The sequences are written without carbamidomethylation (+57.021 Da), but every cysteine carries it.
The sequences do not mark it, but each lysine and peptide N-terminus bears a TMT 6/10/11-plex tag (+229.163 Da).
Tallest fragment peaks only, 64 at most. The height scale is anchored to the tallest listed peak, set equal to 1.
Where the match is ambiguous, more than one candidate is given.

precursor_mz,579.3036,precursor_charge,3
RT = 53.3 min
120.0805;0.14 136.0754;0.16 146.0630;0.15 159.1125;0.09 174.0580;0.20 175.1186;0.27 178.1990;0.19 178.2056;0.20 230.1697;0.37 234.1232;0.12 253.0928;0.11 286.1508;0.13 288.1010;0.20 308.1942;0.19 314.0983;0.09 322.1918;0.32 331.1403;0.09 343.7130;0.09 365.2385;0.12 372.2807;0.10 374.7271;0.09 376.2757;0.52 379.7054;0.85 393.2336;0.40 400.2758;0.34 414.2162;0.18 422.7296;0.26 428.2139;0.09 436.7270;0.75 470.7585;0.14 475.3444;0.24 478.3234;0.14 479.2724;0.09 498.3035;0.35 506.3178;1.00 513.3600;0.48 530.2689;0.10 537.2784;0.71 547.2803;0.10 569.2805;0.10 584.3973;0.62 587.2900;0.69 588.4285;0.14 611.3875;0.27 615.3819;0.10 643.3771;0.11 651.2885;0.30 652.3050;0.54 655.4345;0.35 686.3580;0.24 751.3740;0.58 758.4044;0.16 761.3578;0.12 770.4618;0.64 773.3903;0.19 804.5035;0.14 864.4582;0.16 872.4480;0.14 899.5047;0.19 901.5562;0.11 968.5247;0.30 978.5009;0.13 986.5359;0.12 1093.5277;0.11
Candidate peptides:
* YLHDNIVDYAQR, probability 0.99
PTMs: only the fixed ones
Theoretical neutral mass: 1734.8892 Da
Precursor error: -0.1 ppm
Matched intensity: 45%
Cleavages seen: 9 of 11
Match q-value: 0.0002
From protein: 5-phosphohydroxy-L-lysine phospho-lyase (Phykpl, Q8R1K4)
Position in protein: 84-95
Protein's organism: Mus musculus
Assignments: imm. Y (136.08); y1 (175.12); intact tag (230.17); int HD (253.09); y2-NH3 (286.15); b3++ (322.19); a1 (365.24); b4++ (379.71); b1 (393.23); b5-NH3++ (428.21); b5++ (436.73); a2 (478.32); b2 (506.32); y4 (537.28); a3 (615.38); b3 (643.38); y5 (652.31); y6 (751.37); b4 (758.40); y7 (864.46); b5 (872.45); y8 (978.50); y9 (1093.53)

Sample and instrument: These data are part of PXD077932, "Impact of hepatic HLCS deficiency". The sample was prepared from Mus musculus. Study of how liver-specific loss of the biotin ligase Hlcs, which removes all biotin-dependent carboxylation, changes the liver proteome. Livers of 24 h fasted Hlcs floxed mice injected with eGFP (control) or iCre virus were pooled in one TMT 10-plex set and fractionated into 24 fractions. Sample details: run type: fraction series; material: liver; genotype: Hlcs floxed; time: 24 h fasted; tmt mix: eGFP-injected control and iCre-injected Hlcs liver knockout; fraction: 13. The peptides result from digestion with trypsin. Data were collected with HCD fragmentation on Orbitrap Fusion Lumos.